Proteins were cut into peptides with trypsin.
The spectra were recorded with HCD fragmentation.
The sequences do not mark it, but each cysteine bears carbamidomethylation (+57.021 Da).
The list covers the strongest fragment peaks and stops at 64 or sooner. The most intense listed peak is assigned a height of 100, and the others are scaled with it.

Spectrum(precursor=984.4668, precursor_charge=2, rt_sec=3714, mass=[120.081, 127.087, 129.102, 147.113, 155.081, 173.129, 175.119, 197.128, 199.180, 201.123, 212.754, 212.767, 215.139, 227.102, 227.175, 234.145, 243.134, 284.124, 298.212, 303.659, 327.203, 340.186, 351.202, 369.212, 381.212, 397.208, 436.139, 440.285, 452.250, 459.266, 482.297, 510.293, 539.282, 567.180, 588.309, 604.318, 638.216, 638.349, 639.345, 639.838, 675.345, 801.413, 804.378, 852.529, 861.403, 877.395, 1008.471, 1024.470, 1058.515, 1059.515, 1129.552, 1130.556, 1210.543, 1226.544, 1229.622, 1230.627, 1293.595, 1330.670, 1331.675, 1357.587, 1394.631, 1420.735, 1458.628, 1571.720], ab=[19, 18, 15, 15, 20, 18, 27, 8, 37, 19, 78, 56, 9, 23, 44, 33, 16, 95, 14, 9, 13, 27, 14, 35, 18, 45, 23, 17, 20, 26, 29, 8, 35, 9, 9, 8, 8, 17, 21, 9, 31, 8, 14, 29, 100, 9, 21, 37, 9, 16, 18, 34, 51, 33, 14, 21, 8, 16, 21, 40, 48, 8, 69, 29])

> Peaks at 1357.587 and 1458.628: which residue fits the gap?
The peaks are 101.041 apart, matching threonine (T) with residue mass 101.048.

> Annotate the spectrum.
ion	m/z
a2	127.087
b2	155.081
y1	175.119
b3	284.124
internal PEL	340.186
a4	369.212
b4	397.208
internal LLTM	459.266
a5	482.297
b5	510.293
y8	877.395
y10	1226.544
y11	1357.587
y12	1458.628
y13	1571.720

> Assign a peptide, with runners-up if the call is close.
  GPELLTMWYGESESNVR (confident, 99%)

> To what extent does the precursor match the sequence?
Calculated m/z: 984.4620; error: +4.9 ppm.

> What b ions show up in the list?
b2, b3, b4 and b5.

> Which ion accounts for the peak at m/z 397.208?
That peak, m/z 397.208, is b4: the first 4 residues (GPEL), charge 1+.

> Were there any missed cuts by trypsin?
Missed sites: 0.